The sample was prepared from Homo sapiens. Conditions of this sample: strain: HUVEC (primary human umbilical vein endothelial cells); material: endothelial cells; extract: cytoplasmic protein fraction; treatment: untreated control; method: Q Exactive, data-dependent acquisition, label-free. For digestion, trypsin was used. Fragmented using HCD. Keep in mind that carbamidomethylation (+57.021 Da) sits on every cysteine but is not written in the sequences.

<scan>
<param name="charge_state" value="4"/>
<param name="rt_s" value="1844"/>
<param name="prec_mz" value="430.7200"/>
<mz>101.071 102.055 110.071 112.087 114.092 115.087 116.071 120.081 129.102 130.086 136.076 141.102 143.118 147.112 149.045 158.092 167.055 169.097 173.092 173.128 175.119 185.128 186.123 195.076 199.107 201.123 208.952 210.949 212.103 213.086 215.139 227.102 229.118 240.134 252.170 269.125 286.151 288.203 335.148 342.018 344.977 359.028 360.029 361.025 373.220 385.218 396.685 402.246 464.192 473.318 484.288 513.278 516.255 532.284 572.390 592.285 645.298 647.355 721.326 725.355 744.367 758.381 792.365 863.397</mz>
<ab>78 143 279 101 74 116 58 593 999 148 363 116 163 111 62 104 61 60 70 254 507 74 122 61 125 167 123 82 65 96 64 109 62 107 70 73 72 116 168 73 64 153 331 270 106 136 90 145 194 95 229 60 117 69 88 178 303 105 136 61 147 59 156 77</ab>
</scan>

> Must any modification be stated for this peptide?
None.

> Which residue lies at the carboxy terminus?
Arginine, written R.

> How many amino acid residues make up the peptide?
Length: 14 residues.

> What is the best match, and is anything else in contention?
VERFPDLAAEKECR [99%]

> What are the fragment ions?
175.119  y1 +R
335.148  y2 +C
464.192  y3 +E
592.285  y4 +K
721.326  y5 +E
792.365  y6 +A
396.685  y6++
863.397  y7 +A
229.118  b2 +VE
385.218  b3 +R
532.284  b4 +F
744.367  b6 +PD
158.092  y1-NH3
201.123  a2
516.255  internal RFPD
102.055  immonium E
112.087  immonium R-NH3
120.081  immonium F